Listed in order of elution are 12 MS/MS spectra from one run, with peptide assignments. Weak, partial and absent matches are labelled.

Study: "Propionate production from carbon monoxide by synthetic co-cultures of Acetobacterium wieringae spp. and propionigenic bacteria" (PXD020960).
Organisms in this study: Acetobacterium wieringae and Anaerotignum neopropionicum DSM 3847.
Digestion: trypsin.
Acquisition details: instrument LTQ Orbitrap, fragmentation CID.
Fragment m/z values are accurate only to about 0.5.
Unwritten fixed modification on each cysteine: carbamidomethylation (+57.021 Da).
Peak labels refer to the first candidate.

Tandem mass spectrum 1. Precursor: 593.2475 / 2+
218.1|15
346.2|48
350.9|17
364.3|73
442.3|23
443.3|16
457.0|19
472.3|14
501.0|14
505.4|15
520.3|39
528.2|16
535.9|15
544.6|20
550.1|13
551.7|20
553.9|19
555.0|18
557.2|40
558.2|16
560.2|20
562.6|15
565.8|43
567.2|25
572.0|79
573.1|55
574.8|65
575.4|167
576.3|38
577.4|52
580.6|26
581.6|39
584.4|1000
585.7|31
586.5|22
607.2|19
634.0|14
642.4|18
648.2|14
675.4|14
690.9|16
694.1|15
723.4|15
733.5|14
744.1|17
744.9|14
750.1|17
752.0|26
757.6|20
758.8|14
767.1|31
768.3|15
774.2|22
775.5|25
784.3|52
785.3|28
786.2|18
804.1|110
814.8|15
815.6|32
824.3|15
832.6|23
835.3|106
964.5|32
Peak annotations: no ion series assigned
Plausible peptides: not identified

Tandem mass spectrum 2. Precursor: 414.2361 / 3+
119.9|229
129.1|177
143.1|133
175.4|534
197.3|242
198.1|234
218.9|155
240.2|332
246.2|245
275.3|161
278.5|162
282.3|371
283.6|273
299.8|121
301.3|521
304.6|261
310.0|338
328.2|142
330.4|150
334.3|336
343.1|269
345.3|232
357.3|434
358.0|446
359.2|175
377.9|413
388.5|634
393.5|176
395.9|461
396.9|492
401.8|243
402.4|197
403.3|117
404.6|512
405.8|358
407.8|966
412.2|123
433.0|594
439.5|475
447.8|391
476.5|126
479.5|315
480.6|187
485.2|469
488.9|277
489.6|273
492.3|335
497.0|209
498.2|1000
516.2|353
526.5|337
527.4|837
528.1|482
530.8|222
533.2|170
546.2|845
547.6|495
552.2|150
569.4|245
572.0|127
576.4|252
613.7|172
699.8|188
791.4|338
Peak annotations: no ion series assigned
Plausible peptides: no peptide assigned

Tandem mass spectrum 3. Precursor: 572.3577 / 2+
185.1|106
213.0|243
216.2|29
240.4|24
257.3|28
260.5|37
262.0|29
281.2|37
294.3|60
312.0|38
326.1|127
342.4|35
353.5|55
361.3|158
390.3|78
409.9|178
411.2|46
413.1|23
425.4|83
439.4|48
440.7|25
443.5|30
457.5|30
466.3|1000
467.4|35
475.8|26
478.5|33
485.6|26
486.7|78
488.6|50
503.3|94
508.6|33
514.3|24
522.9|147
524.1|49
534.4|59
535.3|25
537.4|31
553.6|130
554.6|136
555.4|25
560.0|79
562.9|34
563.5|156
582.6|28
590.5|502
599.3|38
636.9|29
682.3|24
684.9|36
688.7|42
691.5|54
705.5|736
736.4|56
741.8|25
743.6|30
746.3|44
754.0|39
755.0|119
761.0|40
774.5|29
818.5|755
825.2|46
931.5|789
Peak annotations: a2 185.1; b2 213.0; b3 326.1; y3 390.3; y7++ 409.9; b4 439.4; y8++ 466.3; y4 503.3; y9++ 522.9; b5 554.6; b5 13C 555.4; p-H2O++ 563.5; y5 590.5; y6 705.5; b7-H2O 736.4; y7 818.5; y8 931.5
Plausible peptides:
1. VIIIDSISKR | near certain

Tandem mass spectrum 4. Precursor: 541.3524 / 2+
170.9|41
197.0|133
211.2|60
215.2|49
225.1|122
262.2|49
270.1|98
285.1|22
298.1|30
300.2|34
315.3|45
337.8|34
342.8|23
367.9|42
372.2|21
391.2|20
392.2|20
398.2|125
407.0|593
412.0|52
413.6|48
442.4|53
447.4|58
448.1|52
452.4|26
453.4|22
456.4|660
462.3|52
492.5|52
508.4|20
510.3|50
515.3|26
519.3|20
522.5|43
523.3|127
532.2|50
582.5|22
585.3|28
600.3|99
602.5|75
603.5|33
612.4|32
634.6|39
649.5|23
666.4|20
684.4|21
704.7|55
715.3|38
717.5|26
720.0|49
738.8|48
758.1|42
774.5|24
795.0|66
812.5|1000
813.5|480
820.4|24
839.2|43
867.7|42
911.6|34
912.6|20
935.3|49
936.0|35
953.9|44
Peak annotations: y2 262.2; b3 270.1; y7-H2O++ or y7-NH3++ 398.2; y7++ 407.0; y8++ 456.4; b5-H2O 462.3; y5 602.5; y5 13C 603.5; y7 812.5; y7 13C 813.5; y8 911.6; y8 13C 912.6
Plausible peptides:
1. GIVPILKVDK | very likely

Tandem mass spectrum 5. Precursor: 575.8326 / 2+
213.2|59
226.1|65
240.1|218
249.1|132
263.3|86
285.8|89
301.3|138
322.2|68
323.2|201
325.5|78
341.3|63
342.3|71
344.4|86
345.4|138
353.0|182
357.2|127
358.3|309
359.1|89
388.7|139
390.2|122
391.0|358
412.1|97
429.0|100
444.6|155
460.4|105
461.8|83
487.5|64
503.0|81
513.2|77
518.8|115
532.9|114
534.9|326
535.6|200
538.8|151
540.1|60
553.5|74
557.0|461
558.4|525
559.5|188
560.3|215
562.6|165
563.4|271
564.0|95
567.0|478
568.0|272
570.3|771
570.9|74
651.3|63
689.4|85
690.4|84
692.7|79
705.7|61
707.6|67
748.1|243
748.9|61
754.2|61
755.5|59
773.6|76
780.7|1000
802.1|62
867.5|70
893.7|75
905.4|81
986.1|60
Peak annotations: no ion series assigned
Plausible peptides: unassigned

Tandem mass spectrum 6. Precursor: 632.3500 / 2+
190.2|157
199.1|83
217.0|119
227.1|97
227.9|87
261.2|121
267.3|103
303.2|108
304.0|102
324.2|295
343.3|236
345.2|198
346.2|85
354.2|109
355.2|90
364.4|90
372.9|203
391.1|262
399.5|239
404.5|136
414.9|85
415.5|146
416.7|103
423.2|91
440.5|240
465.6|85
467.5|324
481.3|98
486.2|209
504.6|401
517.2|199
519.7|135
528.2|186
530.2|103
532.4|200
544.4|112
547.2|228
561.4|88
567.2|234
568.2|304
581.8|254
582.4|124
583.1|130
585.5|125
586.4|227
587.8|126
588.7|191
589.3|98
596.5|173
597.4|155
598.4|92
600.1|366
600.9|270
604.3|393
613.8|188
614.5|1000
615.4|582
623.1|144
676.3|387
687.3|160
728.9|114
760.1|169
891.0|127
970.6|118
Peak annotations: no ion series assigned
Plausible peptides: no reliable match

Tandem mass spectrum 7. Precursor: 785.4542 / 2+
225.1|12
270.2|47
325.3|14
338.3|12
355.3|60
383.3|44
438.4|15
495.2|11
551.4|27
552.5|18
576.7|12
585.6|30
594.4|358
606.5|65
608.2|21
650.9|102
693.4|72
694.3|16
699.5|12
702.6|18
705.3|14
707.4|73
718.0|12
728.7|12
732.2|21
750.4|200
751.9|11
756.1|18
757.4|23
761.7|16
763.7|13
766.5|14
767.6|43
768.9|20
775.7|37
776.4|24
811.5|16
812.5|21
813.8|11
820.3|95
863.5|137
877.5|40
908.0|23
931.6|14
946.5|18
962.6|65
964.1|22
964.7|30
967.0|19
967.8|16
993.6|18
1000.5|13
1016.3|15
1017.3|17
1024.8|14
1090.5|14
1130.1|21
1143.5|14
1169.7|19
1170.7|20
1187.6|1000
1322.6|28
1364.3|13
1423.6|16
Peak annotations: no ion series assigned
Plausible peptides: unknown

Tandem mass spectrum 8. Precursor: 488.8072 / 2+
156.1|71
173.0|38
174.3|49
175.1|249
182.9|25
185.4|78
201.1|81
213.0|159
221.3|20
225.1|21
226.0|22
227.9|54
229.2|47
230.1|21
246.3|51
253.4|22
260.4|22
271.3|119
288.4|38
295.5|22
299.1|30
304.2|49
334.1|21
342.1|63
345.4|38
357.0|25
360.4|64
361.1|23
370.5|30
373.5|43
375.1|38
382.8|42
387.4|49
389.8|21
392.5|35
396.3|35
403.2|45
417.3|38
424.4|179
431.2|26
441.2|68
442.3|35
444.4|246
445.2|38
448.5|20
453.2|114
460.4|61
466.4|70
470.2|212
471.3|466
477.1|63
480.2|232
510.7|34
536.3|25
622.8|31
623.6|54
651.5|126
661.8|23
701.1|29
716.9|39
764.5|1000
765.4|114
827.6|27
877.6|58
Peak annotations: b2 213.0; b4 441.2; y4 536.3; y5 651.5; y6 764.5; y6 13C 765.4; y7 877.6
Plausible peptides:
1. VLLDYLLK | very likely

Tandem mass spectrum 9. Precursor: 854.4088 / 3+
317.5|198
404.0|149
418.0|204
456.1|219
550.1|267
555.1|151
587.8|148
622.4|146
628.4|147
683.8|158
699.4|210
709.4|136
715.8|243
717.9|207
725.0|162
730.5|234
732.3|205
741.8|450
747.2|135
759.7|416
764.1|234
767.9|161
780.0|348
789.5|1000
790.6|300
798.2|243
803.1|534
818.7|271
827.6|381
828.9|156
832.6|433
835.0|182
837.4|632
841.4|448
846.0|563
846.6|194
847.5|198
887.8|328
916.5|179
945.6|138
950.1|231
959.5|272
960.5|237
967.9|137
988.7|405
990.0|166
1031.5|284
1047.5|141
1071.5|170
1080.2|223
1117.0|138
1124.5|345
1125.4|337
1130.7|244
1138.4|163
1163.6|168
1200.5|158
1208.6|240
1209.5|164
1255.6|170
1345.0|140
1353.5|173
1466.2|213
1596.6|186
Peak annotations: no ion series assigned
Plausible peptides: no reliable match

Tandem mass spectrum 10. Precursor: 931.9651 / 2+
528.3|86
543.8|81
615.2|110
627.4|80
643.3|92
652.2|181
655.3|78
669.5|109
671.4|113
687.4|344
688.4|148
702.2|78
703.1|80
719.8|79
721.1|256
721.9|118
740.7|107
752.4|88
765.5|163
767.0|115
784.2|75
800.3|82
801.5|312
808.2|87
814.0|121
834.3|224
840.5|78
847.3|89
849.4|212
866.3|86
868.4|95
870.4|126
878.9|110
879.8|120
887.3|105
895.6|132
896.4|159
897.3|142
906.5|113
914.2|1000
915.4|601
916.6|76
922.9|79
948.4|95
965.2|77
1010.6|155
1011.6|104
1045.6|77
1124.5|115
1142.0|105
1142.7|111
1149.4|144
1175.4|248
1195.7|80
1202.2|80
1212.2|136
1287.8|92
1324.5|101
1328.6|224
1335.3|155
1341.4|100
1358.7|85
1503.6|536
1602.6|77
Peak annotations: no ion series assigned
Plausible peptides: none found

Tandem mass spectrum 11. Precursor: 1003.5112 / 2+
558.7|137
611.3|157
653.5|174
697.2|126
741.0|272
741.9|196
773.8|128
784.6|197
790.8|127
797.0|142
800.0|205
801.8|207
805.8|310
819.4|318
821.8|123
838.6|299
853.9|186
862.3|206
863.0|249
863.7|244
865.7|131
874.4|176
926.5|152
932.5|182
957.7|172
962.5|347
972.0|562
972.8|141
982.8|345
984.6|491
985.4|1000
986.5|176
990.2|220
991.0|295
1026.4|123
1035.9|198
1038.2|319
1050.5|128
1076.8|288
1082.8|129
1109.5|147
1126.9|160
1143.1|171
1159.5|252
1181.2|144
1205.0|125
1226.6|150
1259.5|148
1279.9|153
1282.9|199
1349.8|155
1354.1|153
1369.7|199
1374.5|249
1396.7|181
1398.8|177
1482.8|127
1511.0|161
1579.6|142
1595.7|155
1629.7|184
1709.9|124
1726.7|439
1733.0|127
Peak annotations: no ion series assigned
Plausible peptides: no reliable match

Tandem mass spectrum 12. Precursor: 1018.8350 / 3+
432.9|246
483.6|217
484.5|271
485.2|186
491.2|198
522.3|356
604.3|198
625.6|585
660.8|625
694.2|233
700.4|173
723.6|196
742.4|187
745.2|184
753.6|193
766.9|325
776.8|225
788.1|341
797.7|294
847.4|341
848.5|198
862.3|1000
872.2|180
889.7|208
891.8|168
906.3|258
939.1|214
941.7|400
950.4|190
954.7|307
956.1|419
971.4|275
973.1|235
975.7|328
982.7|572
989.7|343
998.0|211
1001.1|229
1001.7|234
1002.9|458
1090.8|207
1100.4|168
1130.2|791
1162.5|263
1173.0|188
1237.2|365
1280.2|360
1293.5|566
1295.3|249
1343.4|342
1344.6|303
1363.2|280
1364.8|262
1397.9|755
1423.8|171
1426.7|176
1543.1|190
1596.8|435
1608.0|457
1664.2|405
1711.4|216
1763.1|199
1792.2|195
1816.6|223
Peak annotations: no ion series assigned
Plausible peptides: no reliable match